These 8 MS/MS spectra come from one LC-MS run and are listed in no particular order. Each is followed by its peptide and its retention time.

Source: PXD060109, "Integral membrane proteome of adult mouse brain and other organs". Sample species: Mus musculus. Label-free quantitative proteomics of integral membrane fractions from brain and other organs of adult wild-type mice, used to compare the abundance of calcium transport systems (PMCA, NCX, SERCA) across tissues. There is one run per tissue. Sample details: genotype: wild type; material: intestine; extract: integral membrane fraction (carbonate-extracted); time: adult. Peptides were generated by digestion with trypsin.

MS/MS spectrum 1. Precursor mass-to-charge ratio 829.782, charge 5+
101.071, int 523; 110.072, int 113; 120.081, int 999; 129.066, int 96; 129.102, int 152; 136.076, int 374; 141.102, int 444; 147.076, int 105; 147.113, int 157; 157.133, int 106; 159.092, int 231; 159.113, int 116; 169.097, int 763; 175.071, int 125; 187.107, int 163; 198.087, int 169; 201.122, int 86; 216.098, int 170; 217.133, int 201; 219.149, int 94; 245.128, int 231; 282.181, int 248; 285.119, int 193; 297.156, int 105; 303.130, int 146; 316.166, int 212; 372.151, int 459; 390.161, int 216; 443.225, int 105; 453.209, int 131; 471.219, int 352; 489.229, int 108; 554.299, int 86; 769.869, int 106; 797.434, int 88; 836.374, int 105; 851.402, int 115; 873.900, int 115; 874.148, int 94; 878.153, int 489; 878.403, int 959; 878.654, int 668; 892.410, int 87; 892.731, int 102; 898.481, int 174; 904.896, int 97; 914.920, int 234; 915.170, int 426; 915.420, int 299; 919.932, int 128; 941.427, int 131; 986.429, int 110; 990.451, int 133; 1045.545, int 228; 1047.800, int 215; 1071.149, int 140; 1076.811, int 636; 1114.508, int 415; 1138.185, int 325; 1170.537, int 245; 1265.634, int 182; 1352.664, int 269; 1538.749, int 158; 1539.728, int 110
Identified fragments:
m/z 120.081: immonium F
m/z 169.097: int(PA)
m/z 1076.811: y26^3
m/z 101.071: immonium Q
m/z 372.151: b4-H2O
m/z 141.102: int(PA-CO)
m/z 1114.508: y27^3
m/z 136.076: immonium Y
m/z 471.219: b5-H2O
m/z 1138.185: y28^3
m/z 1352.664: y11
m/z 282.181: int(PAL)
m/z 1170.537: y18^2
m/z 245.128: int(FP)
m/z 159.092: immonium W
m/z 1045.545: y8
m/z 390.161: b4
m/z 1047.800: y25^3
m/z 316.166: int(FPA)
m/z 217.133: int(FP-CO)
m/z 285.119: b3-H2O
m/z 1265.634: y10
m/z 898.481: y7
m/z 216.098: int(SQ)
m/z 198.087: int(SQ-H2O)
m/z 187.107: int(SV)
m/z 1538.749: y12
m/z 147.113: y1
m/z 129.102: y1-H2O
m/z 303.130: b3
m/z 990.451: y23^3
m/z 941.427: y22^3
m/z 919.932: y14^2
m/z 175.071: b2
m/z 159.113: int(SV-CO)
m/z 851.402: y13^2
m/z 110.072: immonium H
m/z 489.229: b5
m/z 769.869: y12^2
m/z 147.076: a2
m/z 797.434: y6
m/z 892.410: y21^3
m/z 554.299: y4
m/z 201.122: int(LS)
Candidate sequences:
- SSQSVFPALSGDFFTYADRDDHYWSGYFTSRPFYK [99%]
Elution time: 136.2 minutes

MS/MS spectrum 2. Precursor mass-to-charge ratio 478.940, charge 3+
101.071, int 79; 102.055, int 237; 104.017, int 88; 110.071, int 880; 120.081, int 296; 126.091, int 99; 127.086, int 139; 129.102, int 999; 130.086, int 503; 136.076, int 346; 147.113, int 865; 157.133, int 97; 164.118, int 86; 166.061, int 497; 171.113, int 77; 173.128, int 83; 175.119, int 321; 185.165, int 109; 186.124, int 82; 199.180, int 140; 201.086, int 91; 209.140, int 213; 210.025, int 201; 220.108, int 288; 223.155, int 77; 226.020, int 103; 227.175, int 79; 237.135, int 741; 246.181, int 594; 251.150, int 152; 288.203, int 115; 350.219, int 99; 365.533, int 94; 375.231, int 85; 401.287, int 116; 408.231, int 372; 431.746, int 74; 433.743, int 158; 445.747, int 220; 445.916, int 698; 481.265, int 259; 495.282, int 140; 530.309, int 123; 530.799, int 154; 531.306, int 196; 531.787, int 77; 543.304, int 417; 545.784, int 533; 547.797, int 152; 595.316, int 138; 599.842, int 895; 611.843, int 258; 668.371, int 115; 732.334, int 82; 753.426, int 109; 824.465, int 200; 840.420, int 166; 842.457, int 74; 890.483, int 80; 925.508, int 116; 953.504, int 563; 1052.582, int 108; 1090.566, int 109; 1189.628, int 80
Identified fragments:
m/z 129.102: y1-H2O
m/z 599.842: y11^2
m/z 110.071: immonium H
m/z 147.113: y1
m/z 237.135: b2
m/z 445.916: y12^3
m/z 246.181: y2
m/z 130.086: y1-NH3
m/z 543.304: y10^2
m/z 102.055: immonium E
m/z 445.747: b8^2
m/z 209.140: a2
m/z 824.465: y8-H2O
m/z 531.306: b10^2+i
m/z 530.799: b10^2
m/z 251.150: int(HL)
m/z 495.282: b9^2
m/z 595.316: b11^2
m/z 668.371: y12^2
m/z 350.219: b3
m/z 201.086: int(EA)
m/z 890.483: b8
m/z 1189.628: b11
m/z 223.155: int(HL-CO)
m/z 171.113: int(AV)
m/z 842.457: y8
Candidate sequences:
- VHLSRPEAVAEVK [99%]
Elution time: 50.9 minutes

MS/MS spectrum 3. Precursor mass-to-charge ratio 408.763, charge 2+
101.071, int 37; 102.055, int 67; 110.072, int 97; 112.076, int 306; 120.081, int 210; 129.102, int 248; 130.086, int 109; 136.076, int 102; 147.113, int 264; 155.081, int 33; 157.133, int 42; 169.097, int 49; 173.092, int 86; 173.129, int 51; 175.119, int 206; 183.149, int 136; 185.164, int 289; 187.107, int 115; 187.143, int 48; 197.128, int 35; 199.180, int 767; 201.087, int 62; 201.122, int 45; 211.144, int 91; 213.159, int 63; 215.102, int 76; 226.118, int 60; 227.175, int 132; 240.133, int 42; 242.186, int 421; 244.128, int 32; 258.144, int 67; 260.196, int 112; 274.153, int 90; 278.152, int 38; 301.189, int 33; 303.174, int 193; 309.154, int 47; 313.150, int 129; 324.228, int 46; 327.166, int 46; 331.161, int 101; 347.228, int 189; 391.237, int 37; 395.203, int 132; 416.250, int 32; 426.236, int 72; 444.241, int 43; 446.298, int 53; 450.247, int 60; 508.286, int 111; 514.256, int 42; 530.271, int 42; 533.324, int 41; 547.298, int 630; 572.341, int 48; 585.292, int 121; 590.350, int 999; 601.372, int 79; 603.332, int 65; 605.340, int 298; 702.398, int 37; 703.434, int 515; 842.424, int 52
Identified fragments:
m/z 590.350: y6
m/z 199.180: a2
m/z 703.434: y7
m/z 242.186: y2-H2O
m/z 147.113: y1
m/z 129.102: y1-H2O
m/z 347.228: y3
m/z 227.175: b2
m/z 260.196: y2
m/z 130.086: y1-NH3
m/z 331.161: int(GSVS)
m/z 258.144: int(LGS)
m/z 226.118: int(GSV-H2O)
m/z 446.298: y4
m/z 572.341: y6-H2O
m/z 240.133: int(LGS-H2O)
m/z 533.324: y5
m/z 244.128: int(GSV)
Candidate sequences:
- ILGSVSLK [99%]
Elution time: 66.2 minutes

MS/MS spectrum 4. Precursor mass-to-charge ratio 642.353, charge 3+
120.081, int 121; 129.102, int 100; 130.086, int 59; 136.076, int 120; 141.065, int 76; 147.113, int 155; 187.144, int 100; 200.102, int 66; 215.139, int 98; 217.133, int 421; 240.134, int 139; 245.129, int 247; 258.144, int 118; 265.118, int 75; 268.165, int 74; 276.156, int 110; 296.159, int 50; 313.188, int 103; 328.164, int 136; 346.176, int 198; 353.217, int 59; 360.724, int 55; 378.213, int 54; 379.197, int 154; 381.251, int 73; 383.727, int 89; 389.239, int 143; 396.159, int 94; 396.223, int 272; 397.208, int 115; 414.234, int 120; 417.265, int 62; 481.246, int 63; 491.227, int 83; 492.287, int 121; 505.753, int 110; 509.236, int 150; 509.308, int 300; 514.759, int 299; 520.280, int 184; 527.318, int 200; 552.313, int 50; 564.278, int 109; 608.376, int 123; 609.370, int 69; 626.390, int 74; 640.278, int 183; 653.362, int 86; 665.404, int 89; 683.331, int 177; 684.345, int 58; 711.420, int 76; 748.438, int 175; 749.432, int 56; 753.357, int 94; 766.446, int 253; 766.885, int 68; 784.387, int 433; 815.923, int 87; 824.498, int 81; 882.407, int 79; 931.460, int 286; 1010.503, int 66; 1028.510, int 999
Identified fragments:
m/z 1028.510: y8
m/z 784.387: y6
m/z 217.133: int(PF-CO)
m/z 509.308: b5-H2O
m/z 514.759: y8^2
m/z 931.460: y7
m/z 396.223: b4-H2O
m/z 766.446: b8-H2O
m/z 245.129: int(PF)
m/z 527.318: b5
m/z 346.176: int(PFT)
m/z 520.280: y4
m/z 640.278: int(PFTYM)
m/z 147.113: y1
m/z 509.236: int(PFTY)
m/z 389.239: y3
m/z 328.164: int(PFT-H2O)
m/z 608.376: b6-H2O
m/z 120.081: immonium F
m/z 414.234: b4
m/z 136.076: immonium Y
m/z 258.144: y2-H2O
m/z 397.208: b4-NH3
m/z 505.753: y8-H2O^2
m/z 276.156: y2
m/z 313.188: b3
m/z 129.102: y1-H2O
m/z 187.144: int(LT-CO)
m/z 215.139: int(LT)
m/z 396.159: int(TYM)
m/z 753.357: int(PFTYML)
m/z 665.404: b7-H2O
m/z 265.118: int(TY)
m/z 626.390: b6
m/z 200.102: b2
m/z 1010.503: y8-H2O
m/z 130.086: y1-NH3
m/z 296.159: b3-NH3
Candidate sequences:
- QALTIVGTLPFTYMLEK [99%]
Elution time: 138.6 minutes

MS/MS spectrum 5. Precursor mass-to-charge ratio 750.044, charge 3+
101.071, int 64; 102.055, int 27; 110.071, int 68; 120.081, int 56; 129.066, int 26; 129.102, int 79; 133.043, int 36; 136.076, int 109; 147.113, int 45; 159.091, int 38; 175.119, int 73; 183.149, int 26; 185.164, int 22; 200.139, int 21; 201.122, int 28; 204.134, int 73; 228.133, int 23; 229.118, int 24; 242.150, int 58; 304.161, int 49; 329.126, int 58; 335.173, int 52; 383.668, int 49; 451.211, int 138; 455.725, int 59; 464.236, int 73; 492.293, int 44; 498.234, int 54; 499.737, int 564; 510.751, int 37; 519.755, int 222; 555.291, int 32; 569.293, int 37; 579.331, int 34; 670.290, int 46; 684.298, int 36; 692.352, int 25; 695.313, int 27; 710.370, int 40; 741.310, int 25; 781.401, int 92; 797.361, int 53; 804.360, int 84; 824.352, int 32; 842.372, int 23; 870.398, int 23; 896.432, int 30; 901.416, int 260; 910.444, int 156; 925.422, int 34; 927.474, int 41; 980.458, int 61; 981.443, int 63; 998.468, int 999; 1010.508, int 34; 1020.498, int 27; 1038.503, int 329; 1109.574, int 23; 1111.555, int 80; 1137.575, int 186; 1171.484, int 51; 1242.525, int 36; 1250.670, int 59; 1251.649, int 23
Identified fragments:
m/z 998.468: y8
m/z 499.737: y8^2
m/z 1038.503: b9
m/z 901.416: y7
m/z 519.755: b9^2
m/z 1137.575: b10
m/z 910.444: b8
m/z 451.211: y7^2
m/z 781.401: b7
m/z 804.360: y6
m/z 1111.555: y9
m/z 175.119: y1
m/z 110.071: immonium H
m/z 101.071: immonium Q
m/z 981.443: y8-NH3
m/z 980.458: y8-H2O
m/z 455.725: b8^2
m/z 242.150: b2
m/z 304.161: y2
m/z 492.293: b4
m/z 710.370: b6
m/z 159.091: immonium W
m/z 569.293: b10^2
m/z 510.751: b9-H2O^2
m/z 1010.508: a9
m/z 695.313: int(PPGWQE)
m/z 102.055: immonium E
m/z 1020.498: b9-H2O
m/z 692.352: b6-H2O
m/z 1109.574: a10
m/z 870.398: y15-NH3^2
m/z 228.133: int(QV)
m/z 200.139: int(QV-CO)
Candidate sequences:
- LQIHSMAEQVLPPGWQEER [99%]
Looks chimeric with: C[+57.0215]PAGEDWWYMGK [z=2] - y1 147.113, y2 204.134, b3 329.126, y3 335.173, y4 498.234, y9 1171.484, y10 1242.525
Elution time: 107.1 minutes

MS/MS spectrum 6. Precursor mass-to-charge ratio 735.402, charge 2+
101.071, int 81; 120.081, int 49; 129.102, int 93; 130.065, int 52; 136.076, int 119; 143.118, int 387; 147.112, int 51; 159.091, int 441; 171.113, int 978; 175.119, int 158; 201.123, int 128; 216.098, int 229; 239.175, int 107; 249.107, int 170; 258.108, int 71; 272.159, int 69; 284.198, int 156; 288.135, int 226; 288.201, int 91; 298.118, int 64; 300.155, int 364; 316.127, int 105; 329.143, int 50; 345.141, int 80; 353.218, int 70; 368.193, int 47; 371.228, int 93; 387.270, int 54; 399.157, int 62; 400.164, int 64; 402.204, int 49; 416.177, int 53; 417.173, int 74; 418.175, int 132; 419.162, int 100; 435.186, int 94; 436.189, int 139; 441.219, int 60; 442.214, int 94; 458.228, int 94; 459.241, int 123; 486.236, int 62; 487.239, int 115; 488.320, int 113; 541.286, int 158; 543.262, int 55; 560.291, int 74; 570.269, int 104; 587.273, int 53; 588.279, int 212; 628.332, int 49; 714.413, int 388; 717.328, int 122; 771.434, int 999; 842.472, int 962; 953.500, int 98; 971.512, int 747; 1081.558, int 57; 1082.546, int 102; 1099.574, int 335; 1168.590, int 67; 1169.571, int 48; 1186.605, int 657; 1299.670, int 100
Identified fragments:
m/z 771.434: y7
m/z 171.113: b2
m/z 842.472: y8
m/z 971.512: y9
m/z 1186.605: y11
m/z 714.413: y6
m/z 143.118: a2
m/z 1099.574: y10
m/z 216.098: int(SQ)
m/z 175.119: y1
m/z 541.286: y10-H2O^2
m/z 284.198: b3
m/z 201.123: int(LS)
m/z 488.320: y4
m/z 1082.546: y10-NH3
m/z 953.500: y9-H2O
m/z 371.228: b4
m/z 288.201: y2
m/z 101.071: immonium Q
m/z 345.141: int(SQE)
m/z 258.108: int(QE)
m/z 353.218: b4-H2O
m/z 272.159: int(ALS)
m/z 1168.590: y11-H2O
m/z 1081.558: y10-H2O
m/z 387.270: y3
m/z 416.177: int(SQEA)
m/z 329.143: int(QEA)
m/z 628.332: b6
m/z 1169.571: y11-NH3
Candidate sequences:
- VALSQEAGPETVLR [99%]
Elution time: 80.2 minutes

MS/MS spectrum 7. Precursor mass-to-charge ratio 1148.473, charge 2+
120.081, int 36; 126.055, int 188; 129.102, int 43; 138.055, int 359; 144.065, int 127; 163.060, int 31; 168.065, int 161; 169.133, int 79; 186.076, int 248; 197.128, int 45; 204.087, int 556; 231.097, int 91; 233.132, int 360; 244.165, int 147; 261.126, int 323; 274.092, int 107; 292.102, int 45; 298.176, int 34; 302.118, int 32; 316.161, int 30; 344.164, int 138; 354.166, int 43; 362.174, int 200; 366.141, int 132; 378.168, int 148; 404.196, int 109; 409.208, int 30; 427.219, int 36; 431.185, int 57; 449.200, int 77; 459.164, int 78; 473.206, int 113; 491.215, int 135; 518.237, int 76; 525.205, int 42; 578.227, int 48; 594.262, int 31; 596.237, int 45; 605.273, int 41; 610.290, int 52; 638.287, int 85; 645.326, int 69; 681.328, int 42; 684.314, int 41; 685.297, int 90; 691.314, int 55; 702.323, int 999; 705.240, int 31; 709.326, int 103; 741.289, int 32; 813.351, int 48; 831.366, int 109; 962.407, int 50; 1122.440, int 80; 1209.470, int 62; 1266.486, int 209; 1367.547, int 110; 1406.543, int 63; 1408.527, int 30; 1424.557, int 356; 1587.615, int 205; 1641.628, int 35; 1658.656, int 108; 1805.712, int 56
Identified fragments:
m/z 702.323: y6
m/z 233.132: a2
m/z 1424.557: y13
m/z 261.126: b2
m/z 1266.486: y11
m/z 1587.615: y14
m/z 362.174: b3
m/z 378.168: int(TEF)
m/z 244.165: y2
m/z 344.164: b3-H2O
m/z 491.215: b4
m/z 473.206: b4-H2O
m/z 1367.547: y12
m/z 831.366: y7
m/z 404.196: y3
m/z 1658.656: y15
m/z 709.326: b6
m/z 231.097: int(TE)
m/z 685.297: y6-NH3
m/z 638.287: b5
m/z 1122.440: y9
m/z 459.164: int(PSNC[+57.0215])
m/z 449.200: int(TEFA)
m/z 518.237: y4
m/z 645.326: b6-CH4SO
m/z 1406.543: y13-H2O
m/z 1209.470: y10
m/z 1805.712: y16
m/z 691.314: b6-H2O
m/z 610.290: a5
m/z 962.407: y8
m/z 813.351: y7-H2O
m/z 197.128: b2-CH4SO
m/z 596.237: y10-H2O^2
m/z 129.102: y1-H2O
m/z 681.328: a6
m/z 605.273: y5
m/z 684.314: y6-H2O
m/z 120.081: immonium F
m/z 427.219: b4-CH4SO
m/z 1641.628: y15-NH3
m/z 298.176: b3-CH4SO
Candidate sequences:
- M[+15.9949]ITEFAYGTGSC[+57.0215]MEPSNC[+57.0215]PK [99%]
Elution time: 84.1 minutes

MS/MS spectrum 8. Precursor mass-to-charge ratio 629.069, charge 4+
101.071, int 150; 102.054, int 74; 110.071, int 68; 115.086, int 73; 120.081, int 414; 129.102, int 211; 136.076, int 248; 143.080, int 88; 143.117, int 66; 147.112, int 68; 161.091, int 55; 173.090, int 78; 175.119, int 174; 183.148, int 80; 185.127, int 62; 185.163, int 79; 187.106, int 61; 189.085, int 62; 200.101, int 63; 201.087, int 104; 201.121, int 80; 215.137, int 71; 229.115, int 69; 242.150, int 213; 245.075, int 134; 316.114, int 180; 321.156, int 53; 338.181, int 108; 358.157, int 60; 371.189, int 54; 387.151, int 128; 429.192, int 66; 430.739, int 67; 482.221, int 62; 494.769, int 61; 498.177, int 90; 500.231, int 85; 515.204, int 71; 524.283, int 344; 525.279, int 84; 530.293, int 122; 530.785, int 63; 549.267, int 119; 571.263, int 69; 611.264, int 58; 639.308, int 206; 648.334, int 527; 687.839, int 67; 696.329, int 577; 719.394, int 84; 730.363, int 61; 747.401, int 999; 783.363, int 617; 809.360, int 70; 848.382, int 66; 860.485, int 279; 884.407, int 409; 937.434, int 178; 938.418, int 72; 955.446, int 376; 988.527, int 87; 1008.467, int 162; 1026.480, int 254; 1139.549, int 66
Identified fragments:
m/z 747.401: b6
m/z 783.363: y7
m/z 696.329: y6
m/z 648.334: b5
m/z 120.081: b2-H2O^2
m/z 884.407: y8
m/z 955.446: y9
m/z 524.283: y4
m/z 860.485: b7
m/z 1026.480: y10
m/z 136.076: immonium Y
m/z 242.150: int(IQ)
m/z 639.308: y5
m/z 316.114: int(AED)
m/z 937.434: y9-H2O
m/z 175.119: y1
m/z 1008.467: y10-H2O
m/z 101.071: immonium Q
m/z 245.075: int(ED)
m/z 387.151: int(AAED)
m/z 530.293: b9^2
m/z 549.267: b4
m/z 338.181: y2
m/z 201.087: int(AE)
m/z 143.080: int(AA)
m/z 201.121: int(DL-CO)
m/z 173.090: int(AT)
m/z 102.054: immonium E
m/z 115.086: int(AA-CO)
m/z 938.418: y9-NH3
m/z 229.115: int(DL)
m/z 687.839: b12^2
m/z 200.101: int(QA)
m/z 185.127: int(LA)
m/z 189.085: int(TS)
m/z 494.769: b8^2
m/z 187.106: int(SV)
m/z 358.157: int(EDL)
m/z 161.091: int(TS-CO)
m/z 371.189: int(DLAA)
m/z 321.156: y2-NH3
Candidate sequences:
- KQEYVVIQAAEDLAATSGDSVYR [99%]
Elution time: 128.3 minutes